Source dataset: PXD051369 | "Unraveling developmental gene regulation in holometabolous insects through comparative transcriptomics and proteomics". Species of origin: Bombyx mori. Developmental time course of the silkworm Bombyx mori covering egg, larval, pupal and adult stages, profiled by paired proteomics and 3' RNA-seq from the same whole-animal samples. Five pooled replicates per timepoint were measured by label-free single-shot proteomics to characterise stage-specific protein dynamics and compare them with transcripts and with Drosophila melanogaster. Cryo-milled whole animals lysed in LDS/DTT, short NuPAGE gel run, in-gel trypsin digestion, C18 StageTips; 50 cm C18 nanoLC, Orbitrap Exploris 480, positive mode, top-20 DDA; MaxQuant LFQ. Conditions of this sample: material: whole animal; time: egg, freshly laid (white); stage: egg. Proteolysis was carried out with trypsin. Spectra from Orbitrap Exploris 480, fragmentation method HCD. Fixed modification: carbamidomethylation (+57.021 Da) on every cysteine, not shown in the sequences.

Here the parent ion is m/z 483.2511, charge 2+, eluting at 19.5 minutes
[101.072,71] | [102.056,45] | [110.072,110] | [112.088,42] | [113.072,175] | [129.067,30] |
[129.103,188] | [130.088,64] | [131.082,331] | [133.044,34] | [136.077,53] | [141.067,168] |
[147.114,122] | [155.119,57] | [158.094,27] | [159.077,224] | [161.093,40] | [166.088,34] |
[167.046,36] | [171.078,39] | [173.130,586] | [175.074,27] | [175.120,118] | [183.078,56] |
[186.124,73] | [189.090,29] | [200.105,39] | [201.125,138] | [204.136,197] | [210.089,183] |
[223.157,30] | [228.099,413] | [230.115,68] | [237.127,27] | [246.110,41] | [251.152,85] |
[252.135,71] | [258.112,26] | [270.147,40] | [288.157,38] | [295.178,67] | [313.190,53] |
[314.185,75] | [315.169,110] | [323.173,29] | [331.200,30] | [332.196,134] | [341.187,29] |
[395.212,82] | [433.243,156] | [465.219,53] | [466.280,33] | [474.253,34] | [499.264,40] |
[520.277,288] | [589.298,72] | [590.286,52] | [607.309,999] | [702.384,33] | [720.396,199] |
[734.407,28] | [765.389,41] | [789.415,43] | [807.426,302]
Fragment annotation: 147.114 (y1) | 204.136 (y2) | 332.196 (y3) | 433.243 (y4) | 520.277 (y5) | 607.309 (y6) | 720.396 (y7) | 807.426 (y8) | 159.077 (b2) | 246.110 (b3) | 129.103 (y1-H2O) | 130.088 (y1-NH3) | 186.124 (y2-H2O) | 314.185 (y3-H2O) | 315.169 (y3-NH3) | 589.298 (y6-H2O) | 590.286 (y6-NH3) | 702.384 (y7-H2O) | 789.415 (y8-H2O) | 395.212 (y8-H2O^2) | 141.067 (b2-H2O) | 228.099 (b3-H2O) | 341.187 (b4-H2O) | 131.082 (a2) | 161.093 (internal TS-CO) | 171.078 (internal TS-H2O) | 173.130 (internal SL-CO) | 175.074 (internal SS) | 189.090 (internal TS) | 201.125 (internal SL) | 230.115 (internal TQ) | 270.147 (internal SLS-H2O) | 288.157 (internal SLS) | 101.072 (Imm-Q)
Top hit: GTSLSSTQGK
Probability: 99%
Modifications: none
Formula: C38H68N12O17
Monoisotopic mass: 964.4825 Da
Mass error: +5.3 ppm
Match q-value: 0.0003
Stretches of unproven order: G1-T2